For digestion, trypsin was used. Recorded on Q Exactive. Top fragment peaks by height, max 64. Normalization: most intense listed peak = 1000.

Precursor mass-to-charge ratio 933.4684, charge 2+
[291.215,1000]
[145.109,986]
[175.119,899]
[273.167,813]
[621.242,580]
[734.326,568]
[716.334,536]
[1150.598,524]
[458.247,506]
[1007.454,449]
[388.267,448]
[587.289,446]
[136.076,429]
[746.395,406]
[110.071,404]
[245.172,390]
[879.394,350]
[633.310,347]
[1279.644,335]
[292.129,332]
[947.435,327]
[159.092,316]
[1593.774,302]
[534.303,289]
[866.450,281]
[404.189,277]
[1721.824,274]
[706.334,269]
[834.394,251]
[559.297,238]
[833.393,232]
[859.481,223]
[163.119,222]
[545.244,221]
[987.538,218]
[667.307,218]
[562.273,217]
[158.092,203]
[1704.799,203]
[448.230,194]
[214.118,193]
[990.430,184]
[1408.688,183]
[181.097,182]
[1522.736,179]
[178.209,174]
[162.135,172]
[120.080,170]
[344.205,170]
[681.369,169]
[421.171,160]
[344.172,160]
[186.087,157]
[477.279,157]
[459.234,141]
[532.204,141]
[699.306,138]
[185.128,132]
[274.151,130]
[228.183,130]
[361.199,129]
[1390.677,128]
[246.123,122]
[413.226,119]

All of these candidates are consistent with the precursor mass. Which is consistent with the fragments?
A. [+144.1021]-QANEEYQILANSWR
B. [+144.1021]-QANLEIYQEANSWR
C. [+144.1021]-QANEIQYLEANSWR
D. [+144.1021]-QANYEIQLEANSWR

[+144.1021]-QANEEYQILANSWR, candidate A. The counts of b and y ions that match are 20 for A, 11 for B, 13 for C and 11 for D.

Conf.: 99%
Explained peaks: 136.08 [immonium Y]; 145.11 [intact tag]; 158.09 [y1-NH3]; 159.09 [immonium W]; 175.12 [y1]; 185.13 [int LA]; 186.09 [int AN]; 245.17 [a1]; 273.17 [b1]; 292.13 [int YQ]; 344.17 [y2-NH3]; 344.21 [b2]; 361.20 [y2]; 421.17 [int EYQ]; 448.23 [y3]; 458.25 [b3]; 545.24 [y4-NH3]; 559.30 [a4]; 562.27 [y4]; 587.29 [b4]; 633.31 [y5]; 699.31 [b5-NH3]; 716.33 [b5]; 746.40 [y6]; 859.48 [y7]; 879.39 [b6]; 987.54 [y8]; 990.43 [b7-NH3]; 1007.45 [b7]; 1150.60 [y9]; 1279.64 [y10]; 1390.68 [y11-H2O]; 1408.69 [y11]; 1522.74 [y12]; 1593.77 [y13]